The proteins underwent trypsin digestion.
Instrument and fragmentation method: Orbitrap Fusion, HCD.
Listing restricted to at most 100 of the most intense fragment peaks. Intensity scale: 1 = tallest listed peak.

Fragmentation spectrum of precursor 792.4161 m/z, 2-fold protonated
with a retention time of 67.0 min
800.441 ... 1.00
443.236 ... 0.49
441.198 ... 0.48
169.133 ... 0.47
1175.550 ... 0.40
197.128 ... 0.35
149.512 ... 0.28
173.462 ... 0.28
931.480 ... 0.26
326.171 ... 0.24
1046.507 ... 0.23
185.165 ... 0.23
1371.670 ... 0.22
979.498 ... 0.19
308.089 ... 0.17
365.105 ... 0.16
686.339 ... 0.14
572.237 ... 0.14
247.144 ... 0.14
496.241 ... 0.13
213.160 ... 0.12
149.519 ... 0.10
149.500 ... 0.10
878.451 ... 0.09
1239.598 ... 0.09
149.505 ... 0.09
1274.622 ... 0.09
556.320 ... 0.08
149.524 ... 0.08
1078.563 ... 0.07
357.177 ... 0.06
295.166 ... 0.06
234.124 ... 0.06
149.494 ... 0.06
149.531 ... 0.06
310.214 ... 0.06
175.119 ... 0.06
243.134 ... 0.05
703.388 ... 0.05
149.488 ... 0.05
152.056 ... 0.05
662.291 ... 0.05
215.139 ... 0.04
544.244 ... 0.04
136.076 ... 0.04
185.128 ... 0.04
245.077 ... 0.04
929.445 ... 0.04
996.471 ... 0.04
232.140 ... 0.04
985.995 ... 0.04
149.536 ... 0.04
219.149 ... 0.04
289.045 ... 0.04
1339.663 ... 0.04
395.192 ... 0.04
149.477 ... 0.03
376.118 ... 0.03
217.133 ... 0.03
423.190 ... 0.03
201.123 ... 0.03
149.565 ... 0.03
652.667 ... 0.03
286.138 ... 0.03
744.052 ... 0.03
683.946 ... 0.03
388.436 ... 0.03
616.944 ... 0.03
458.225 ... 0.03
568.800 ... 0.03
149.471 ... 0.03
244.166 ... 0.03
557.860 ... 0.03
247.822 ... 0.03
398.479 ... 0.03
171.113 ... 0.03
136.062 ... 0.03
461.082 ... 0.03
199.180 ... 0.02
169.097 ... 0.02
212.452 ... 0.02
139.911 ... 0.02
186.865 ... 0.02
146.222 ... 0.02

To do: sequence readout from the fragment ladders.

The precursor, m/z 792.4161 with charge state 2+, has neutral mass 1582.818 Da.

y series from the C-terminal end, starting value H2O + H+ (19.018):
y1 175.119: +156.101 = R
y2 232.140: +57.021 = G
y4 443.236: +211.096 = maybe N + P; order not shown
y5 556.320: +113.084 = L/I
y6 703.388: +147.068 = F
y7 800.441: +97.053 = P
y8 931.480: +131.039 = M
y9 1046.507: +115.027 = D
y10 1175.550: +129.043 = E
y11 1274.622: +99.072 = V
y12 1371.670: +97.048 = P
What remains between the final y ion and the whole peptide (MH+)? 212.15 = maybe L/I + V; order not shown

b series, read from the N-terminus, beginning at a proton (1.007):
b2 213.160: +212.153 = maybe L/I + V; order not shown
b3 310.214: +97.054 = P

Putting the steps together: {212.153}PVEDMPFL{211.096}GR. This is not a full sequence. L is written for L/I.

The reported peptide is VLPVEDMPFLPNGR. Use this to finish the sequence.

VL weighs 212.152, for the gap of 212.153.
PN weighs 211.096, for the gap of 211.096.
Total: 1582.818 Da calculated, 1582.818 Da from the precursor.

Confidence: high
Fragment assignments:
175.119 y1
185.165 a2
213.160 b2
232.140 y2
310.214 b3
326.171 internal PVE
376.118 internal EDM
441.198 internal PVED
443.236 y4
556.320 y5
572.237 internal PVEDM
686.339 y12++
703.388 y6
800.441 y7
931.480 y8
1046.507 y9
1175.550 y10
1274.622 y11
1371.670 y12